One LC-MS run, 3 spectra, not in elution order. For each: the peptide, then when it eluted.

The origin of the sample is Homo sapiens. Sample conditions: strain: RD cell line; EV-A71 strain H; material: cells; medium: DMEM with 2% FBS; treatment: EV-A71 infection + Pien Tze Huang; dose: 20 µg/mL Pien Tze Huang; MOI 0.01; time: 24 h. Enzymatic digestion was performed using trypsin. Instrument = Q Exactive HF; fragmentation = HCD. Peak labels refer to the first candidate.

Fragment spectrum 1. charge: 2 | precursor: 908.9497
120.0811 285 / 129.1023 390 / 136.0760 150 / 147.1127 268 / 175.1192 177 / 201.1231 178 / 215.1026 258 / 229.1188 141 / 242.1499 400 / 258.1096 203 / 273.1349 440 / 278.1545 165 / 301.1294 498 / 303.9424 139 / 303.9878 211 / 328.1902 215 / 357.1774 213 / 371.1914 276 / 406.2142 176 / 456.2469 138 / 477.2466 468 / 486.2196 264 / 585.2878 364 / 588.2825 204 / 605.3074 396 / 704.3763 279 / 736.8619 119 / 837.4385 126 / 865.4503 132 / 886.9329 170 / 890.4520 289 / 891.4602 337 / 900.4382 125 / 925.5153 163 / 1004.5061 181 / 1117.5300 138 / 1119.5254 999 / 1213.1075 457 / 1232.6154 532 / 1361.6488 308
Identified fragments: 147.1127 y1 +K, 278.1545 y2 +M, 406.2142 y3 +Q, 477.2466 y4 +A, 605.3074 y5 +Q, 704.3763 y6 +V, 890.4520 y7 +W, 1004.5061 y8 +N, 1119.5254 y9 +N(deam), 1232.6154 y10 +I, 1361.6488 y11 +E, 215.1026 b2 +VD, 328.1902 b3 +L, 456.2469 b4 +Q, 585.2878 b5 +E, 129.1023 y1-H2O, 588.2825 y5-NH3, 900.4382 precursor-NH3 2+, 201.1231 int DL-CO, 229.1188 int DL, 242.1499 int LQ, 258.1096 int QE, 273.1349 int NW-CO, 301.1294 int NW, 357.1774 int DLQ, 371.1914 int LQE, 486.2196 int DLQE
Candidate sequences:
  VDLQEIN(deam)NWVQAQMK, 0.95
  VDLQEINN(deam)WVQAQMK, 0.05
Recorded at 55.5 min

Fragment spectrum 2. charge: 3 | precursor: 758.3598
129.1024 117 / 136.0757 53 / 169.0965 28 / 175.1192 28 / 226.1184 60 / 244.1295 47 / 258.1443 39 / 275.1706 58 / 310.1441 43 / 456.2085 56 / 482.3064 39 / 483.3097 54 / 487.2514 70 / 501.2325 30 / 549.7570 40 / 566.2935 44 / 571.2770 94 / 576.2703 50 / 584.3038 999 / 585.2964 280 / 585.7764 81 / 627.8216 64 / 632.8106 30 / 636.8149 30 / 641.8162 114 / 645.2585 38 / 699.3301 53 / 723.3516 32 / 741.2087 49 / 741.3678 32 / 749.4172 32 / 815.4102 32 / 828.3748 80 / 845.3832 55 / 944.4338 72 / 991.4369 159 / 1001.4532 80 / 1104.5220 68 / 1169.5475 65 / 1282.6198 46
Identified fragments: 275.1706 y2 +QK, 584.3038 y5 +PPD, 699.3301 y6 +D, 828.3748 y7 +E, 991.4369 y8 +Y, 1104.5220 y9 +L, 636.8149 y11 2+ +PA, 244.1295 b2 +KN(deam), 487.2514 b4 +DK, 944.4338 b9, 1001.4532 b10 +G, 501.2325 b10 2+, 549.7570 b11 2+ +P, 1169.5475 b12 +A, 1282.6198 b13 +L, 641.8162 b13 2+, 723.3516 b14 2+ +Y, 845.3832 b16 2+ +ED, 129.1024 y1-H2O, 258.1443 y2-NH3, 566.2935 y5-H2O, 226.1184 b2-H2O, 576.2703 b12-H2O 2+, 632.8106 b13-H2O 2+, 169.0965 int PA, 136.0757 imm. Y
Candidate sequences:
  KN(deam)DKEAAGEGPALYEDPPDQK, 0.90
Recorded at 24.1 min

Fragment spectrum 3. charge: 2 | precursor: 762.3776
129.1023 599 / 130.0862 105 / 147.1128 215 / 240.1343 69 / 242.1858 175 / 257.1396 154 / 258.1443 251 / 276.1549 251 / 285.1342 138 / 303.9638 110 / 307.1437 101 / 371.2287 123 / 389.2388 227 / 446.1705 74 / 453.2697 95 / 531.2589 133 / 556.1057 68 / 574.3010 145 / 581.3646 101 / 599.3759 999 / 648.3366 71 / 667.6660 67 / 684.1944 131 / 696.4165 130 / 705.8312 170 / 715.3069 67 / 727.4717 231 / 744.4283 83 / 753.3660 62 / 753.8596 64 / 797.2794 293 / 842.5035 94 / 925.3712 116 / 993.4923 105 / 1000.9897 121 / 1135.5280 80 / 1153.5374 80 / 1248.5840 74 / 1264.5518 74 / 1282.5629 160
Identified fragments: 147.1128 y1 +K, 276.1549 y2 +E, 389.2388 y3 +L, 599.3759 y5 +PL, 727.4717 y6 +K, 842.5035 y7 +D, 993.4923 y8 +C(triox), 1282.5629 y10 +EC(cam), 705.8312 y11 2+ +K, 242.1858 b2 +LK, 371.2287 b3 +E, 531.2589 b4 +C(cam), 797.2794 b6 +C(triox)D, 925.3712 b7 +K, 1248.5840 b10 +PLL, 129.1023 y1-H2O, 130.0862 y1-NH3, 258.1443 y2-H2O, 581.3646 y5-H2O, 1264.5518 y10-H2O, 753.3660 precursor-H2O 2+, 753.8596 precursor-NH3 2+, 453.2697 int PLLE
Candidate sequences:
  LKEC(cam)C(triox)DKPLLEK, 0.90
Recorded at 21.9 min